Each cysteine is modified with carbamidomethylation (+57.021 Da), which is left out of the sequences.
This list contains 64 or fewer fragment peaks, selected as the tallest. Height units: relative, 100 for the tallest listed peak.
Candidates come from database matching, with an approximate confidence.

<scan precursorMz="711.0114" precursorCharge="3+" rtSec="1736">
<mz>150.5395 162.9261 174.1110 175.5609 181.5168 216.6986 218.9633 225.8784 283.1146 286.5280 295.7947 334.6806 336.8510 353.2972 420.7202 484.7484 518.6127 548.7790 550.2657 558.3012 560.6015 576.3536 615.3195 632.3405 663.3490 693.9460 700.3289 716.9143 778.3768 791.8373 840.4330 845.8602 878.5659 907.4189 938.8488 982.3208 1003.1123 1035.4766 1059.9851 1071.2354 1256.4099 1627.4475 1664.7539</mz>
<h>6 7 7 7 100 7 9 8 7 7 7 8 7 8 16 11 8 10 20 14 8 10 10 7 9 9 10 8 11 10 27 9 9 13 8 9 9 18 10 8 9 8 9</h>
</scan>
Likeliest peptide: RLSSNGPQQQQEDIDLM(ox)R
Confidence: 99%
PTMs: oxidation on M17
Cleavages seen: 9 of 17
Precursor neutral mass: 2130.012 Da
Peak labels:
* 840.4330 = b8
* 550.2657 = y4
* 1035.4766 = y8
* 420.7202 = b8++
* 558.3012 = b5
* 907.4189 = y7
* 778.3768 = y6
* 484.7484 = b9++
* 615.3195 = b6
* 548.7790 = b10++
* 663.3490 = y5

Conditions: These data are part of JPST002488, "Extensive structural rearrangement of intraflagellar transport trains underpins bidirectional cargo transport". Species of origin: Chlamydomonas reinhardtii. The digesting enzyme was trypsin. Measurements were performed with Orbitrap Eclipse as the instrument.